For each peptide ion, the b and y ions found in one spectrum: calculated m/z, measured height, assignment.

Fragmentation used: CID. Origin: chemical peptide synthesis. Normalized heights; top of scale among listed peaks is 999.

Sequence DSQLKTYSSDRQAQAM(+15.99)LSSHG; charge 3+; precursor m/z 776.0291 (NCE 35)
300.130 14 <y3>
324.145 7 <y6^2+>
331.125 65 <b3>
337.179 12 <b6^2+>
387.162 44 <y4>
444.209 134 <b4>
462.227 12 <b8^2+>
500.246 54 <y5>
563.257 32 <b10^2+>
572.304 61 <b5>
601.291 131 <y11^2+>
641.307 55 <b11^2+>
647.282 113 <y6>
658.804 26 <y12^2+>
673.352 164 <b6>
702.320 120 <y13^2+>
705.336 36 <b12^2+>
718.319 999 <y7>
745.836 216 <y14^2+>
804.884 38 <b14^2+>
827.368 145 <y15^2+>
836.415 34 <b7>
840.403 64 <b15^2+>
846.377 244 <y8>
877.892 663 <y16^2+>
917.415 58 <y9>
923.447 28 <b8>
941.939 418 <y17^2+>
970.463 115 <b17^2+>
998.481 207 <y18^2+>
1010.479 25 <b9>
1013.979 84 <b18^2+>
1045.473 16 <y10>
1057.495 112 <b19^2+>
1062.511 34 <y19^2+>
1125.506 47 <b10>
1201.574 7 <y11>
1316.601 27 <y12>
1403.633 2 <y13>
1409.666 5 <b12>
1480.703 1 <b13>
1653.729 2 <y15>
1679.798 2 <b15>

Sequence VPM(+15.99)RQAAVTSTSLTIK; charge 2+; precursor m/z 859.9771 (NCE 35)
260.197 118 <y2>
344.164 13 <b3>
361.245 365 <y3>
474.329 168 <y4>
475.282 85 <y9^2+>
485.761 74 <b9^2+>
500.265 100 <b4>
529.277 89 <b10^2+>
546.319 154 <y11^2+>
561.361 304 <y5>
579.800 82 <b11^2+>
610.348 34 <y12^2+>
623.316 92 <b12^2+>
628.324 145 <b5>
662.408 275 <y6>
679.858 318 <b13^2+>
688.399 365 <y13^2+>
699.361 492 <b6>
730.382 409 <b14^2+>
749.440 440 <y7>
761.917 155 <y14^2+>
770.398 669 <b7>
786.924 263 <b15^2+>
810.443 551 <y15^2+>
850.488 999 <y8>
869.466 501 <b8>
949.556 280 <y9>
970.514 365 <b9>
1020.594 226 <y10>
1057.546 152 <b10>
1091.631 146 <y11>
1158.594 283 <b11>
1219.689 189 <y12>
1245.626 194 <b12>
1358.710 439 <b13>
1375.790 48 <y13>
1459.757 318 <b14>
1522.826 7 <y14>
1572.841 250 <b15>

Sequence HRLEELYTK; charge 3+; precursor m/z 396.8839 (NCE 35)
147.113 388 <y1>
204.129 47 <b3^2+>
206.116 13 <y3^2+>
248.160 166 <y2>
262.658 19 <y4^2+>
268.651 323 <b4^2+>
294.167 133 <b2>
327.179 7 <y5^2+>
333.172 706 <b5^2+>
389.714 969 <b6^2+>
407.251 21 <b3>
411.224 250 <y3>
448.242 91 <y7^2+>
471.246 999 <b7^2+>
521.769 477 <b8^2+>
524.308 182 <y4>
526.293 265 <y8^2+>
536.294 107 <b4>
653.350 109 <y5>
665.337 226 <b5>
778.421 551 <b6>
782.393 21 <y6>
895.477 35 <y7>
941.484 152 <b7>

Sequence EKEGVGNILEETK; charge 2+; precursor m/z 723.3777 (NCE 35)
248.160 119 <y2>
258.145 62 <b2>
357.674 19 <b7^2+>
377.203 81 <y3>
387.187 101 <b3>
414.217 19 <b8^2+>
444.209 12 <b4>
452.243 7 <y8^2+>
506.246 138 <y4>
530.288 3 <y10^2+>
535.280 8 <b10^2+>
543.277 55 <b5>
599.801 5 <b11^2+>
600.299 14 <b6>
619.330 214 <y5>
650.325 26 <b12^2+>
658.856 226 <y12^2+>
732.414 82 <y6>
827.426 34 <b8>
846.457 103 <y7>
903.478 999 <y8>
940.510 46 <b9>
1002.547 106 <y9>
1059.568 409 <y10>
1069.552 71 <b10>
1188.611 410 <y11>
1198.595 136 <b11>
1299.643 48 <b12>
1316.706 2 <y12>

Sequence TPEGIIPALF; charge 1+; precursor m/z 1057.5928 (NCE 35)
328.150 6 <b3>
350.207 9 <y3>
385.172 41 <b4>
447.260 231 <y4>
498.256 215 <b5>
560.344 131 <y5>
611.340 999 <b6>
673.428 4 <y6>
708.393 22 <b7>
730.450 11 <y7>
779.430 239 <b8>
859.492 33 <y8>
892.514 914 <b9>
956.545 19 <y9>

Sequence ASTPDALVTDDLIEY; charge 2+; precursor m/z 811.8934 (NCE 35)
260.124 2 <b3>
311.124 101 <y2>
357.177 22 <b4>
424.208 46 <y3>
472.204 40 <b5>
537.292 77 <y4>
543.241 61 <b6>
652.319 54 <y5>
656.325 424 <b7>
755.393 879 <b8>
767.346 248 <y6>
856.441 108 <b9>
868.393 999 <y7>
967.462 474 <y8>
971.468 94 <b10>
1080.546 141 <y9>
1086.495 105 <b11>
1151.583 30 <y10>
1199.579 246 <b12>
1266.610 20 <y11>
1312.663 451 <b13>
1363.663 79 <y12>
1441.706 176 <b14>

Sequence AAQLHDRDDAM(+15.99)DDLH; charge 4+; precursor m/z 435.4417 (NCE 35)
143.081 39 <b2>
156.077 61 <y1>
192.598 1 <y3^2+>
250.111 7 <y4^2+>
261.145 9 <b5^2+>
264.809 1 <b7^3+>
269.161 134 <y2>
271.140 10 <b3>
303.151 6 <b8^3+>
323.629 80 <y5^2+>
341.493 55 <b9^3+>
359.147 69 <y6^2+>
365.172 37 <b10^3+>
368.486 7 <y9^3+>
384.188 71 <y3>
384.224 71 <b4>
396.709 11 <b7^2+>
406.828 17 <y10^3+>
414.184 195 <b11^3+>
452.514 81 <y11^3+>
452.526 81 <b12^3+>
454.223 11 <b8^2+>
474.174 5 <y8^2+>
490.209 179 <y12^3+>
499.215 265 <y4>
511.736 284 <b9^2+>
521.283 139 <b5>
547.255 436 <b10^2+>
552.225 17 <y9^2+>
556.574 999 <y14^3+>
609.738 32 <y10^2+>
620.772 49 <b11^2+>
636.310 3 <b6>
646.250 15 <y5>
678.268 53 <y11^2+>
678.286 53 <b12^2+>
717.287 12 <y6>
734.810 15 <y12^2+>
735.799 54 <b13^2+>
798.839 1 <y13^2+>
832.314 2 <y7>
907.438 1 <b8>
947.341 1 <y8>
1022.465 1 <b9>

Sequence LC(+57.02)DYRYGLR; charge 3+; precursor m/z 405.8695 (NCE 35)
144.605 1 <y2^2+>
173.116 1 <y3^2+>
175.119 9 <y1>
254.648 1 <y4^2+>
274.122 86 <b2>
288.203 2 <y2>
332.698 10 <y5^2+>
345.224 9 <y3>
354.660 14 <b5^2+>
389.149 260 <b3>
414.230 999 <y6^2+>
436.192 3 <b6^2+>
464.703 1 <b7^2+>
471.743 565 <y7^2+>
508.288 21 <y4>
521.245 1 <b8^2+>
551.759 701 <y8^2+>
552.212 459 <b4>
664.389 21 <y5>
708.313 1 <b5>
827.452 1 <y6>
871.377 1 <b6>
928.398 2 <b7>

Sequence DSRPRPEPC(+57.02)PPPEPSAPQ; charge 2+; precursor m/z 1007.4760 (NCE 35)
315.166 3 <y3>
359.167 10 <b3>
402.198 1 <y4>
456.220 1 <b4>
499.251 31 <y5>
548.254 1 <b9^2+>
596.780 2 <b10^2+>
612.321 13 <b5>
628.294 2 <y6>
645.306 3 <b11^2+>
693.833 9 <b12^2+>
709.374 4 <b6>
725.346 7 <y7>
758.354 183 <b13^2+>
806.880 5 <b14^2+>
822.399 25 <y8>
828.396 25 <y15^2+>
838.417 50 <b7>
850.396 15 <b15^2+>
885.915 40 <b16^2+>
906.446 18 <y16^2+>
919.452 123 <y9>
934.441 39 <b17^2+>
935.469 9 <b8>
949.963 999 <y17^2+>
1079.483 11 <y10>
1095.500 2 <b9>
1176.535 44 <y11>
1192.553 3 <b10>
1289.606 2 <b11>
1305.578 1 <y12>
1386.658 2 <b12>
1402.631 13 <y13>
1515.701 26 <b13>
1558.732 1 <y14>
1612.754 1 <b14>
1655.785 29 <y15>
1699.786 1 <b15>
1770.823 1 <b16>

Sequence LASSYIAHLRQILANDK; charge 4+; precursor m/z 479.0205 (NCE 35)
147.113 25 <y1>
185.128 999 <b2>
224.114 6 <y4^2+>
262.140 44 <y2>
272.160 46 <b3>
280.656 3 <y5^2+>
319.854 70 <y8^3+>
337.198 14 <y6^2+>
357.549 23 <y9^3+>
359.193 15 <b4>
371.545 14 <b10^3+>
376.183 15 <y3>
401.227 34 <y7^2+>
403.235 120 <y10^3+>
414.231 55 <b11^3+>
422.222 44 <b8^2+>
426.914 96 <y11^3+>
447.220 157 <y4>
451.926 73 <b12^3+>
489.621 21 <b13^3+>
513.300 14 <b14^3+>
522.256 88 <b5>
535.819 240 <y9^2+>
547.974 716 <y14^3+>
556.814 9 <b10^2+>
560.304 75 <y5>
589.656 134 <b16^3+>
604.349 542 <y10^2+>
620.844 35 <b11^2+>
635.340 27 <b6>
639.867 510 <y11^2+>
673.388 35 <y6>
677.385 54 <b12^2+>
696.410 309 <y12^2+>
706.377 9 <b7>
769.446 14 <b14^2+>
777.941 315 <y13^2+>
801.446 62 <y7>
826.468 20 <b15^2+>
843.436 11 <b8>
864.973 9 <y15^2+>
883.981 1 <b16^2+>

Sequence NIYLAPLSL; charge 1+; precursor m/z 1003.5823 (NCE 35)
332.218 8 <y3>
391.198 85 <b3>
429.271 614 <y4>
500.308 206 <y5>
504.282 77 <b4>
575.319 536 <b5>
613.392 88 <y6>
672.372 37 <b6>
776.455 130 <y7>
785.456 170 <b7>
872.488 999 <b8>
889.539 7 <y8>

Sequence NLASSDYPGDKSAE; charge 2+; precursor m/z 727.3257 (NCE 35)
219.098 19 <y2>
228.134 96 <b2>
299.171 120 <b3>
306.130 19 <y3>
352.167 2 <y7^2+>
386.203 56 <b4>
434.225 57 <y4>
473.235 10 <b5>
491.212 2 <y9^2+>
549.251 37 <y5>
574.765 21 <b11^2+>
578.244 14 <y11^2+>
588.262 154 <b6>
606.273 47 <y6>
613.762 121 <y12^2+>
618.281 120 <b12^2+>
653.799 336 <b13^2+>
670.304 48 <y13^2+>
703.326 999 <y7>
751.326 281 <b7>
848.378 35 <b8>
866.389 275 <y8>
905.400 18 <b9>
981.416 123 <y9>
1020.427 71 <b10>
1068.448 163 <y10>
1148.522 86 <b11>
1155.480 421 <y11>
1226.517 315 <y12>
1235.554 132 <b12>
1306.591 149 <b13>
1339.601 1 <y13>